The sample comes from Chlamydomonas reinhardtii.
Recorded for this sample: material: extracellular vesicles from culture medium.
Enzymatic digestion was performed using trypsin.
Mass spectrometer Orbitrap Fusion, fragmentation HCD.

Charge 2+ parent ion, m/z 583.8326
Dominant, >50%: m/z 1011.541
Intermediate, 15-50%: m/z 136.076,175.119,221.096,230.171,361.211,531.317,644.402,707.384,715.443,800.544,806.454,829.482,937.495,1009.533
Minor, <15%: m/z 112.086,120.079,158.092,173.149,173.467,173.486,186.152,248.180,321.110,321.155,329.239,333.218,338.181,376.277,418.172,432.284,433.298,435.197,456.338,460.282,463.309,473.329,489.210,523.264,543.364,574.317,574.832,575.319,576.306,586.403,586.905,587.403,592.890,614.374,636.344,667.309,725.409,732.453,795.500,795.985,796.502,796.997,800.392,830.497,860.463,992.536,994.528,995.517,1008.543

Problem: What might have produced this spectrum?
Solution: (tmt)-MVAIANYR
Certainty: 99%

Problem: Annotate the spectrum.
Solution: immonium R-NH3 (112.09) | immonium Y (136.08) | y(1)-NH3 (158.09) | y(1) (175.12) | whole tag (230.17) | y(2)-NH3 (321.16) | a(1) (333.22) | y(2) (338.18) | b(1) (361.21) | a(2) (432.28) | y(3)-NH3 (435.20) | b(2) (460.28) | y(4) (523.26) | b(3) (531.32) | precursor-H2O++ (574.83) | precursor-NH3++ (575.32) | y(5) (636.34) | b(4) (644.40) | y(6) (707.38) | b(5) (715.44) | y(7) (806.45) | b(6) (829.48) | b(7) (992.54)

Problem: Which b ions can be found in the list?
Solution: b1, b2, b3, b4, b5, b6 and b7.

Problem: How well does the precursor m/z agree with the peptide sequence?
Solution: The error is +2.2 ppm, given a calculated m/z of 583.8313.

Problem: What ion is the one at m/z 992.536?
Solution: Assignment for m/z 992.536: b(7), i.e. the first 7 residues (MVAIANY), charge 1+.

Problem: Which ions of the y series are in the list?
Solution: y1, y2, y4, y5, y6 and y7.